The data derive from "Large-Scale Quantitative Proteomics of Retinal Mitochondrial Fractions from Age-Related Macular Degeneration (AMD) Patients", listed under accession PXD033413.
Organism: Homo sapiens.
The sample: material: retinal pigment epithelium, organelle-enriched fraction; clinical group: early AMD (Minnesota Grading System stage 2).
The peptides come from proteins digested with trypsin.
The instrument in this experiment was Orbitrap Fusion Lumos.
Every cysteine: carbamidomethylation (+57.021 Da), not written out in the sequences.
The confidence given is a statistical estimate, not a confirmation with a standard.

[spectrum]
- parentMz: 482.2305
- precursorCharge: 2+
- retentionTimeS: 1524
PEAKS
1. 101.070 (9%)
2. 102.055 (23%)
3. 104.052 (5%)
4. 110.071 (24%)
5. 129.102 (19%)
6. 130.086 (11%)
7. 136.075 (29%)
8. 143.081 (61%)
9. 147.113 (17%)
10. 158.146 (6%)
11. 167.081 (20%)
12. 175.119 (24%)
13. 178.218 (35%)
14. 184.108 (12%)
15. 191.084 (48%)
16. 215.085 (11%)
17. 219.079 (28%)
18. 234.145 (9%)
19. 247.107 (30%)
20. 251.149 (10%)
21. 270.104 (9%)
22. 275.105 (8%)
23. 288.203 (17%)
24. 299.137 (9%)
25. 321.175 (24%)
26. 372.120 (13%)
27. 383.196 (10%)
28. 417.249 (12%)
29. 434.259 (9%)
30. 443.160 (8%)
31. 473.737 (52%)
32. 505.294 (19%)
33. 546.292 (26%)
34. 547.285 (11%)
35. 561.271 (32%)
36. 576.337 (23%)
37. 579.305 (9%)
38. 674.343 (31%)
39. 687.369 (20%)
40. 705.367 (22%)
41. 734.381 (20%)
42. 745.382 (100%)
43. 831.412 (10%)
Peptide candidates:
- SMAQEEIR (99%)
PTMs: none
Precursor error: -2.8 ppm
Bonds covered: 6 of 7
Source protein: ATP-binding cassette sub-family A member 2 (ABCA2, Q9BZC7)
Protein positions: 1093-1100
Stretches of unproven order: S1-M2
Peak assignments:
y1	175.12
y2	288.20
y3	417.25
y4	546.29
y5	674.34
y6	745.38
b2	219.08
a2	191.08
immonium Q	101.07
immonium E	102.06
immonium M	104.05